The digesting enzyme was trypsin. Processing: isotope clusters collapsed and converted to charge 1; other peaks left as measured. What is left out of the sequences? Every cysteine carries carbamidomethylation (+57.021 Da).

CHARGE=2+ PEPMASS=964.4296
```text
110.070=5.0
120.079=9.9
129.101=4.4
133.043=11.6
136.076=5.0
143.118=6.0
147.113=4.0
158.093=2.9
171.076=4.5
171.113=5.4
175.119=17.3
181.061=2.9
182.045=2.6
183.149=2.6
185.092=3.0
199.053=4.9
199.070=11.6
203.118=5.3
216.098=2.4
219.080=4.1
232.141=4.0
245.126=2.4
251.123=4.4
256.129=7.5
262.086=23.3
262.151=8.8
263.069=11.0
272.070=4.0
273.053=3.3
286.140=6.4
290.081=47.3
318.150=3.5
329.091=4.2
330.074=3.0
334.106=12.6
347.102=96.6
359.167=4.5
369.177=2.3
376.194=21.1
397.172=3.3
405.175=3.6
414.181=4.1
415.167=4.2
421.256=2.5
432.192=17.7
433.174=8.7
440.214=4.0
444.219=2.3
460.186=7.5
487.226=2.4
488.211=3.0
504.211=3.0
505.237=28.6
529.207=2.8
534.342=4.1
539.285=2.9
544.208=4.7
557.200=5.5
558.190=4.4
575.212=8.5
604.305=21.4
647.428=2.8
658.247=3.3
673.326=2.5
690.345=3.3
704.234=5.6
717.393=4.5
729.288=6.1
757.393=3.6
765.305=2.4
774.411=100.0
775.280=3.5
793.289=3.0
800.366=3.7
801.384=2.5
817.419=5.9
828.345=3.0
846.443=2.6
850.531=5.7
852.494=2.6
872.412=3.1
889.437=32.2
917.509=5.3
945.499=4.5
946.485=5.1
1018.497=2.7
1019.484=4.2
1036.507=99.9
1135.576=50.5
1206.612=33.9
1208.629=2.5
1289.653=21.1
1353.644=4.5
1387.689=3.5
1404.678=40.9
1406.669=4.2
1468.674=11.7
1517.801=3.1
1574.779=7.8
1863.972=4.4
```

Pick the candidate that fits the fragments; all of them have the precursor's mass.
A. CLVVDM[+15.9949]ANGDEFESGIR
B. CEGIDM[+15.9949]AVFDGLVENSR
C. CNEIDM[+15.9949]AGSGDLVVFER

CEGIDM[+15.9949]AVFDGLVENSR, choice B. Matches (b and y ions) = 2 for A, 18 for B and 1 for C.

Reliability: 99%
Interpreted peaks:
120.08 → F immonium
133.04 → a1
143.12 → internal-GI-CO
158.09 → y1-NH3
171.11 → internal-GI
175.12 → y1
219.08 → internal-M[+15.9949]A
245.13 → y2-NH3
262.09 → a2
262.15 → y2
263.07 → internal-DM[+15.9949]
272.07 → b2-H2O
286.14 → internal-GID
290.08 → b2
318.15 → internal-M[+15.9949]AV
329.09 → b3-H2O
334.11 → internal-DM[+15.9949]A
347.10 → b3
359.17 → y3-NH3
376.19 → y3
432.19 → a4
433.17 → internal-GIDM[+15.9949]
460.19 → b4
487.23 → y4-H2O
488.21 → y4-NH3
505.24 → y4
557.20 → b5-H2O
575.21 → b5
604.31 → y5
658.25 → b6-CH4SO
704.23 → b6-H2O
717.39 → y6
729.29 → b7-CH4SO
774.41 → y7
775.28 → b7-H2O
793.29 → b7
872.41 → y8-NH3
889.44 → y8
1018.50 → y9-H2O
1019.48 → y9-NH3
1036.51 → y9
1135.58 → y10
1206.61 → y11
1289.65 → y12-CH4SO
1353.64 → y12
1404.68 → y13-CH4SO
1468.67 → y13
1574.78 → y15-CH4SO